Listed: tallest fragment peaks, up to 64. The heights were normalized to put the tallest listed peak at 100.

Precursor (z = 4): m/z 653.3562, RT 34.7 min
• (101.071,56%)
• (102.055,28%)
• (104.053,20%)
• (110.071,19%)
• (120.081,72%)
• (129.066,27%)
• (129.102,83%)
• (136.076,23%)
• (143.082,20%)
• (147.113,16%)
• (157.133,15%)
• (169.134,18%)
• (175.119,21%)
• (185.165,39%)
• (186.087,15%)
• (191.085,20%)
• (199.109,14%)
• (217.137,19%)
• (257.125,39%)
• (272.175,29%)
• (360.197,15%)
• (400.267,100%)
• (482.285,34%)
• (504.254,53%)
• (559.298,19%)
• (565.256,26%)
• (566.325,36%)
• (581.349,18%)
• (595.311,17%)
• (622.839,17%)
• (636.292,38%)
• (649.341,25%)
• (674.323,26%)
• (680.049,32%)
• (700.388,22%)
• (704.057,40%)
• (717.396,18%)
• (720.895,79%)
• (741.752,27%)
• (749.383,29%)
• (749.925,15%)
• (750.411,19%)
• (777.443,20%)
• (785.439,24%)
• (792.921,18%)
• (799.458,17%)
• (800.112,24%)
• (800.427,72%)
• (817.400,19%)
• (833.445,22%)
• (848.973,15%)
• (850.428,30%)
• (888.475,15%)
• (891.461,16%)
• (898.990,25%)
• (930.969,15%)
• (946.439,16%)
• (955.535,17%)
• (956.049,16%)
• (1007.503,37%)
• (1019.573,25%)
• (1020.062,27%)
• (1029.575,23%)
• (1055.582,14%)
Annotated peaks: 129.102 = y1-H2O | 720.895 = y13^2+ | 101.071 = a2 | 704.057 = y19^3+ | 257.125 = b3 | 102.055 = imm(E) | 741.752 = y20^3+ | 1020.062 = y18^2+ | 129.066 = b2 | 785.439 = y21^3+ | 777.443 = y14^2+ | 104.053 = imm(M) | 955.535 = y17^2+ | 622.839 = y11^2+ | 147.113 = y1 | 1055.582 = y19^2+
Best match: AGQMLAEIDKLPVQLDVQRAEASK 0.99
Modifications: none
Calculated monoisotopic mass: 2609.3847 Da
Precursor error: +4.2 ppm
Share of listed intensity explained: 30%
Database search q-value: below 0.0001
Protein match: Efflux transporter, RND family, MFP subunit (Amuc_0102, B2ULQ3)
Location: 90-113
Organism: Akkermansia muciniphila
Precursor neutral mass: 2609.396 Da

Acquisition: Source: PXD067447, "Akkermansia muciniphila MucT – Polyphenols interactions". This sample is of Akkermansia muciniphila ATCC BAA-835 origin. Proteins were subjected to digestion with trypsin. MS2 spectra: HCD, acquired on Orbitrap Exploris 480.